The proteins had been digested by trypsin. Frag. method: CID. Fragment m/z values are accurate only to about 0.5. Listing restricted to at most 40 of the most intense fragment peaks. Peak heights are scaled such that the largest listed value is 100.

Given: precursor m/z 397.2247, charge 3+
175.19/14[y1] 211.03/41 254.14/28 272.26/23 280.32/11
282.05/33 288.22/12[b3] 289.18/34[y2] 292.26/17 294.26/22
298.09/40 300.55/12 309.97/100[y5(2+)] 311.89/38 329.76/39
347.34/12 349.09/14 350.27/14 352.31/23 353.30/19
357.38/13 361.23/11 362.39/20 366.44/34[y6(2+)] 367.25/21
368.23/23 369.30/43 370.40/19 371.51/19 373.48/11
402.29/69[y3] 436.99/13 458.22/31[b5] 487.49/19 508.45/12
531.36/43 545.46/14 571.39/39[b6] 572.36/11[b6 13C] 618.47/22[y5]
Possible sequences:
- LSSGLITDLNR picked at isotope +1, 0.90
- ESKLSELLNR picked at isotope +1, 0.10
The evidence is split between these peptides.
Modifications: none | Calculated mass: 1187.6510 Da | Share of listed intensity explained: 35% | Bond coverage: 6 of 10 | Precursor neutral mass: 1188.652 Da (M+1 peak)